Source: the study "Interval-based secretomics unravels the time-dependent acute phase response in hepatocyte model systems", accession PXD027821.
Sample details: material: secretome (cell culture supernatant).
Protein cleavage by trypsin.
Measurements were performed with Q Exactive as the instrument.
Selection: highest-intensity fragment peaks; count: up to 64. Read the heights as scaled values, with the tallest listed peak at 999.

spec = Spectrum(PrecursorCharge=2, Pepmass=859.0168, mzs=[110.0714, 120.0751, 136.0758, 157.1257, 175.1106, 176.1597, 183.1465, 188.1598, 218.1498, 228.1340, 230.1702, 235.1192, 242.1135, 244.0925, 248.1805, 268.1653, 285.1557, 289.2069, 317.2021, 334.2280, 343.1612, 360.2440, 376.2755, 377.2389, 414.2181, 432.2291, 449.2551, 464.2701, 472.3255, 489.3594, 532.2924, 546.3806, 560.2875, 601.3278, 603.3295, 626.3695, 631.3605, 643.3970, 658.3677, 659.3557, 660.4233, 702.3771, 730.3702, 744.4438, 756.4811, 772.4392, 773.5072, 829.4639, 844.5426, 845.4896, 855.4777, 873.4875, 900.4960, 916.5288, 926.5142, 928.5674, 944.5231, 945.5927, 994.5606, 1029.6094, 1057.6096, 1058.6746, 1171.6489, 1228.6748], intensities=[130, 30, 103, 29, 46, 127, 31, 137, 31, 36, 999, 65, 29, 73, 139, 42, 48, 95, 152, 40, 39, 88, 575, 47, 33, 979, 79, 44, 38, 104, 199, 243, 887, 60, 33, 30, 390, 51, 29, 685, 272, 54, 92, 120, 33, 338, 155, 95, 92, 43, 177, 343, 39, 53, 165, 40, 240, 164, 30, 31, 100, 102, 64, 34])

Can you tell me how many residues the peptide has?
A total of 12 residues.

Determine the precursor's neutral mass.
Applying (m/z − 1.00728) × 2 yields 1716.019 Da.

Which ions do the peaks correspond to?
230.1702 intact tag, 432.2291 b2+, 560.2875 b3+, 659.3557 b4+, 376.2755 y1+, 631.3605 a4+, 873.4875 b6+, 772.4392 b5+, 660.4233 y4+, 546.3806 y3+, 944.5231 b7+, 532.2924 a3+, 855.4777 b6-H2O+, 926.5142 b7-H2O+, 945.5927 y7+, 773.5072 y5+, 317.2021 b1+, 744.4438 a5+, 489.3594 y2+, 1058.6746 y8+, 1057.6096 b8+, 289.2069 a1+, 844.5426 y6+, 244.0925 int DQ, 1171.6489 b9+, 916.5288 a7+, 285.1557 int ING, 845.4896 a6+, 928.5674 y7-NH3+, 343.1612 int DQV, 228.1340 int QV, 1228.6748 b10+, 414.2181 b2-H2O+, 756.4811 y5-NH3+, 1029.6094 a8+

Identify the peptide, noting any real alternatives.
(tmt)-SDQVITAINGIK(tmt)
Posterior probability: 99%

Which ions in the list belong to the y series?
y1, y2, y3, y4, y5, y6, y7 and y8.

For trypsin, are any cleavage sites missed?
No.